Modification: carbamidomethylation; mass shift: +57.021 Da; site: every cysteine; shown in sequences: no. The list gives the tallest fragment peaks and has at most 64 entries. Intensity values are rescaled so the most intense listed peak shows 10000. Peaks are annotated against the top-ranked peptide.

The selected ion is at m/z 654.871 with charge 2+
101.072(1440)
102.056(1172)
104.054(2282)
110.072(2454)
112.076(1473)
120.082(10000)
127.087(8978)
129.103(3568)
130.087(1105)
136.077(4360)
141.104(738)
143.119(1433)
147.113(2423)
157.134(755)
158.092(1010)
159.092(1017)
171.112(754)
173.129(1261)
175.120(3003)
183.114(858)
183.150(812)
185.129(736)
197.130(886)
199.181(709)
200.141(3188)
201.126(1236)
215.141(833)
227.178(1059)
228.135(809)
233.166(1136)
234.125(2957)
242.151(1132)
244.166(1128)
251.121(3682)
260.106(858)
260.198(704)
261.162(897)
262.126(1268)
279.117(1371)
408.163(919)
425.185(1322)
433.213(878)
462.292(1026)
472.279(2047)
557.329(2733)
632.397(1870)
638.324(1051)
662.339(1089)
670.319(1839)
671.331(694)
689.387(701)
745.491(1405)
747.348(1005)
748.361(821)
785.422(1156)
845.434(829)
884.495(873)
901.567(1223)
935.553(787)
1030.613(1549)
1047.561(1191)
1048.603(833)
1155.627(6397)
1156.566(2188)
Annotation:
147.113 → y1
260.198 → y2
462.292 → y4
632.397 → y6
745.491 → y7
901.567 → y8
1030.613 → y9
279.117 → b2
408.163 → b3
129.103 → y1-H2O
130.087 → y1-NH3
251.121 → a2
102.056 → E immonium
104.054 → M immonium
120.082 → F immonium
Best candidate: MFEK[Formyl]LGITTIK
ID confidence: 90%
PTMs: formylation on K4
Calculated monoisotopic mass: 1307.7159 Da
Share of listed intensity explained: 31%
Backbone bonds with an ion: 7 of 10
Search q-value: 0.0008
From protein: Glycine amidinotransferase, mitochondrial (GATM, P50440)
Residues: 382-392
Protein's organism: Homo sapiens
Precursor neutral mass: 1307.727 Da
Order not fixed by the main ion series: M1-F2, G6-I7

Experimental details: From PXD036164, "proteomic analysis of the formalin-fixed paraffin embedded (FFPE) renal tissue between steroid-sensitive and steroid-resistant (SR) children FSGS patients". The sample was prepared from Homo sapiens. Sample conditions: material: kidney biopsy, formalin-fixed paraffin-embedded; clinical group: focal segmental glomerulosclerosis (children). Protease used: trypsin. The instrument was Q Exactive HF, and the fragmentation method was HCD.